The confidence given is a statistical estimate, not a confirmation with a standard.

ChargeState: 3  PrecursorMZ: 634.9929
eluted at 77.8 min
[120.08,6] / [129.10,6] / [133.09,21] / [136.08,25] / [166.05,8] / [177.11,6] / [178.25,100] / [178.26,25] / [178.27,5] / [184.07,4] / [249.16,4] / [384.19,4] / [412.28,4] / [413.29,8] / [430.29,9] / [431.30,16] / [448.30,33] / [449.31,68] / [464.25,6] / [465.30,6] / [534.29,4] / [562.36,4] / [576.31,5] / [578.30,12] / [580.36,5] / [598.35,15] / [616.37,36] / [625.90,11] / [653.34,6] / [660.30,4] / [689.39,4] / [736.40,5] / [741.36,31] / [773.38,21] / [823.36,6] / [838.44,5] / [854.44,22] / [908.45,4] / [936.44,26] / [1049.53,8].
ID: LPSQAFEYILYNKGIM[Oxidation] (90%)
Mods: oxidation on M16
Monoisotopic mass: 1901.9597 Da
Precursor error: -1.5 ppm
Share of listed intensity explained: 30%
Backbone bonds with an ion: 7 of 15
Protein's organism: Homo sapiens
Residues the ladder does not order: L1-E7, K13-I15
Peak annotations:
| m/z | ion |
|---|---|
| 741.36 | y6 |
| 936.44 | b8 |
| 136.08 | imm. Y |
| 854.44 | y7 |
| 773.38 | b7 |
| 578.30 | y5 |
| 166.05 | y1 |
| 1049.53 | b9 |
| 120.08 | imm. F |
| 464.25 | y4 |
| 660.30 | int(PSQAFE) |
| 908.45 | a8 |
| 384.19 | int(PSQA) |

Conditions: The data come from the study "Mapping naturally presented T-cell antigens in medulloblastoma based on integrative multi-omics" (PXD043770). The sample was prepared from Homo sapiens. The sample: material: brain tumor tissue; clinical group: medulloblastoma; extract: HLA class II immunoprecipitation (Tü39 and L243). No enzymatic digestion preceded the measurement of these peptides. Instrument: Orbitrap Fusion Lumos (fragmentation by HCD).